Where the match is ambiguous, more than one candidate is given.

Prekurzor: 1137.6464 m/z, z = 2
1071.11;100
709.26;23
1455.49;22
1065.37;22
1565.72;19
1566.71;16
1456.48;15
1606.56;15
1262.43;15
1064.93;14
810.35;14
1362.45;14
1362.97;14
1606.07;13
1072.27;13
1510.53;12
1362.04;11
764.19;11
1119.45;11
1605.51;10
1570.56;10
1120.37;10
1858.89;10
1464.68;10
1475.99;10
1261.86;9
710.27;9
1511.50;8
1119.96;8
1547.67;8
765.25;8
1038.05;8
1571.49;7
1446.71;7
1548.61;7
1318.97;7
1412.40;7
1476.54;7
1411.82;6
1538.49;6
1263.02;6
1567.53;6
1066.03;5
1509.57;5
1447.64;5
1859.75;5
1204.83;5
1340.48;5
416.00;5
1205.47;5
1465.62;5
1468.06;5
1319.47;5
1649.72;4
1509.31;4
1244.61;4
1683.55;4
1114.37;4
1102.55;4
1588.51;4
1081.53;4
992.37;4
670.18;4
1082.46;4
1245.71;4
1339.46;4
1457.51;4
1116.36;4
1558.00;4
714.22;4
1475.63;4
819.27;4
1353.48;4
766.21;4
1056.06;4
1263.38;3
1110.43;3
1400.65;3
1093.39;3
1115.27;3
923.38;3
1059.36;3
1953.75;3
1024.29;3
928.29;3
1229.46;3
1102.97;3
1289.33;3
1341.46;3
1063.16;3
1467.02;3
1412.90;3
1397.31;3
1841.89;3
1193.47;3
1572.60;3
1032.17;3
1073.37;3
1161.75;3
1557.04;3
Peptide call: VLVSLIGQGYYGTITPPVIQR
Conf.: 90%
Monoisotopic mass: 2273.2784 Da; Bonds covered: 6 of 20; Precursor neutral mass: 2273.278 Da
Fragment assignments:
416.00: y(3)
709.26: y(6)
923.38: y(8)
1081.53: y(10)
1244.61: y(11)
1649.72: y(15)
1193.47: b(11)
1565.72: b(15)
1858.89: b(18)
1547.67: b(15)-H2O
1841.89: b(18)-NH3
810.35: y(7) or b(8)
1464.68: y(13) or b(14)
710.27: y(6)+i
1245.71: y(11)+i
1548.61: b(15)-H2O+i
1566.71: b(15)+i
1859.75: b(18)+i

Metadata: The sample comes from Rhizobium cf. leguminosarum. Conditions of this sample: material: whole cell lysate; treatment: sulfoquinovose. Peptides were generated by digestion with trypsin. Peptides were fragmented with CID and the spectra were recorded on LTQ Orbitrap Elite. Fragment tolerance: 0.5 m/z.